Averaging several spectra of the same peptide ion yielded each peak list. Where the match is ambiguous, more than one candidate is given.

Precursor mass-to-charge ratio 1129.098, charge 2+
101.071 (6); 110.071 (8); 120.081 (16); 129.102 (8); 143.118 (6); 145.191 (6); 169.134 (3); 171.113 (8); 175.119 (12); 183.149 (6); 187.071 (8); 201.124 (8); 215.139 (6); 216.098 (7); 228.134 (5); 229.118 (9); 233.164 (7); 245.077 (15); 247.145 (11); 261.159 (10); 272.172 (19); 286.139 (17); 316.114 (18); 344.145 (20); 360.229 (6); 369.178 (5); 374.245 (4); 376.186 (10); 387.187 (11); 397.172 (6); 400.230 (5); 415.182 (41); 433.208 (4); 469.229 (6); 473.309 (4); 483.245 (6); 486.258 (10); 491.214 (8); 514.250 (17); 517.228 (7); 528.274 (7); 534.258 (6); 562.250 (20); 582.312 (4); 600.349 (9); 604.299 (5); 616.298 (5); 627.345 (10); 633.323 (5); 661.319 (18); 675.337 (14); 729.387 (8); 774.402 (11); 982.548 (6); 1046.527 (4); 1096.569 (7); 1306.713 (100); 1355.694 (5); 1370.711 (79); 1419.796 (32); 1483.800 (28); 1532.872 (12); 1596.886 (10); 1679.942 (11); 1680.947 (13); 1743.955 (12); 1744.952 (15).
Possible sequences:
1. VADEVFILPLNAVM[Oxidation]ESLQPR, 99%
Mods: oxidation on M14
Intensity explained: 82%
Cleavages seen: 13 of 19
Protein: Chemotaxis protein CheA (cheA, P07363)
Residues: 519-538
Stretches of unproven order: V1-A2, P9-N11, A12-M14, S16-L17
Peak identities: 1306.71 (y(12)-CH4SO); 1370.71 (y(12)); 415.18 (b(4)); 1419.80 (y(13)-CH4SO); 1483.80 (y(13)); 344.15 (int. DEV); 272.17 (y(2)); 661.32 (b(6)); 316.11 (int. ADE); 286.14 (b(3)); 514.25 (b(5)); 120.08 (immonium F); 245.08 (int. DE); 1744.95 (y(15) isotope); 1680.95 (y(15)-CH4SO isotope); 1532.87 (y(14)-CH4SO); 175.12 (y(1)); 1743.96 (y(15)); 1679.94 (y(15)-CH4SO); 387.19 (a(4)); 774.40 (b(7)); 247.15 (int. VF); 1596.89 (y(14)); 486.26 (a(5)); 261.16 (int. FI); 376.19 (int. EVF); 600.35 (y(5)); 229.12 (int. EV); 729.39 (y(6)); 187.07 (int. AD); 491.21 (int. DEVF); 171.11 (b(2)); 201.12 (int. SL); 233.16 (int. FI-CO); 1096.57 (y(10)-CH4SO); 360.23 (int. VFI); 397.17 (b(4)-H2O); 101.07 (immonium Q); 143.12 (a(2)); 400.23 (y(3)); 633.32 (a(6)); 228.13 (int. LN); 1046.53 (y(9)); 374.25 (int. FIL); 473.31 (int. VFIL)

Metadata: Material from Escherichia coli was analysed. Fragmentation mode: HCD.